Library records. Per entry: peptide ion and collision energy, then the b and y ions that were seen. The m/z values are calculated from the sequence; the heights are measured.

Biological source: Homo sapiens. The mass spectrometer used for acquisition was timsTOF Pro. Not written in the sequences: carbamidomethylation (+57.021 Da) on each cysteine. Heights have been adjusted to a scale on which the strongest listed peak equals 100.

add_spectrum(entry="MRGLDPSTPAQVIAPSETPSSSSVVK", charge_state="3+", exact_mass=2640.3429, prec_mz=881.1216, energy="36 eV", moz=[577.785, 602.806, 627.319, 638.325, 670.334, 683.861, 694.867, 719.380, 790.430, 858.414, 875.943, 892.475, 1107.553, 1154.562, 1204.606, 1253.631, 1366.715, 1388.727, 1437.752], rel=[59, 63, 34, 100, 10, 37, 41, 45, 22, 28, 4, 38, 25, 29, 19, 18, 18, 25, 24], annotation=["b11^2", "y12^2", "b12^2", "y13^2", "b6", "b13^2", "y14^2", "b14^2", "y8", "b8", "b17^2", "y18^2", "y11", "b11", "y12", "b12", "b13", "y14", "b14"])

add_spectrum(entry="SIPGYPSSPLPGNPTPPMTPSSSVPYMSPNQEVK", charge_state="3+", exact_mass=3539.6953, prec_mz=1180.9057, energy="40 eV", moz=[596.787, 714.378, 801.410, 825.396, 932.451, 999.515, 1038.492, 1095.514, 1192.567, 1194.564, 1271.601, 1465.732, 1512.228], rel=[47, 75, 27, 100, 67, 42, 59, 74, 14, 41, 6, 27, 40], annotation=["y10^2", "y6", "y7", "y15^2", "y8", "b10", "y19^2", "y9", "y10", "y22^2", "y24^2", "b15", "y29^2"])

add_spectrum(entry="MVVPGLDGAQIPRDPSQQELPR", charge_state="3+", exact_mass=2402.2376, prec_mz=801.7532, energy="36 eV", moz=[231.116, 330.185, 385.256, 484.259, 597.343, 661.844, 712.370, 718.386, 725.380, 782.416, 817.934, 846.445, 857.448, 903.958, 954.500, 960.500, 989.011, 1037.537, 1087.072], rel=[29, 18, 26, 53, 20, 44, 25, 31, 100, 46, 24, 37, 25, 30, 29, 54, 18, 60, 33], annotation=["b2", "b3", "y3", "b5", "b6", "y11^2", "b7", "y12^2", "b14^2", "y13^2", "y14^2", "y15^2", "y7", "y16^2", "y8", "y17^2", "y18^2", "y19^2", "y20^2"])